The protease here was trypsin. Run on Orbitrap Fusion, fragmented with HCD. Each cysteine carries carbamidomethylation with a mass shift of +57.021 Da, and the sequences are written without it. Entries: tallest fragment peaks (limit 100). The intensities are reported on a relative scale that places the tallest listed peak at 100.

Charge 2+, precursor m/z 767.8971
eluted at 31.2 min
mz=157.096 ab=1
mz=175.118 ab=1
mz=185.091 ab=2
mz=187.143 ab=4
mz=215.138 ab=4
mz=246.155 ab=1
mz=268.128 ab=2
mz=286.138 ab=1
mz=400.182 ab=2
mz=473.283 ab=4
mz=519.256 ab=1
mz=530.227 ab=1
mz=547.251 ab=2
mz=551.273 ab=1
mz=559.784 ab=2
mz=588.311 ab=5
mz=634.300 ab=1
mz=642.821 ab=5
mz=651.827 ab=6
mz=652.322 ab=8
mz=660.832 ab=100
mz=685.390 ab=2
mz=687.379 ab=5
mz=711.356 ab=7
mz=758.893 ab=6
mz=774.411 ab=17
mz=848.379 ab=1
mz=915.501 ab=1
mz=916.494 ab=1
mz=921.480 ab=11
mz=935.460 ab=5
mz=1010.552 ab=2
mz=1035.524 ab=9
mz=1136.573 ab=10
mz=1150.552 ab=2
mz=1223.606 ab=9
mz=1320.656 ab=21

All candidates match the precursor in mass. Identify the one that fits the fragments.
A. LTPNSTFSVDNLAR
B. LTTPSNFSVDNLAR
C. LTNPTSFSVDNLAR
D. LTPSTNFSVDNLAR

LTPSTNFSVDNLAR, listed as D. How many b and y ions match? 12 for A, 12 for B, 11 for C and 14 for D.

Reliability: high
Interpreted peaks: int PS-CO (157.10), y1 (175.12), int PS (185.09), a2 (187.14), b2 (215.14), y2 (246.16), int TPS-H2O (268.13), int TPS (286.14), int PSTN (400.18), y4 (473.28), int PSTNF (547.25), y10-H2O 2+ (559.78), y5 (588.31), y12-H2O 2+ (651.83), y12-NH3 2+ (652.32), y12 2+ (660.83), y6 (687.38), y13 2+ (711.36), precursor-H2O 2+ (758.89), y7 (774.41), y8 (921.48), y9 (1035.52), y10 (1136.57), y11 (1223.61), y12 (1320.66)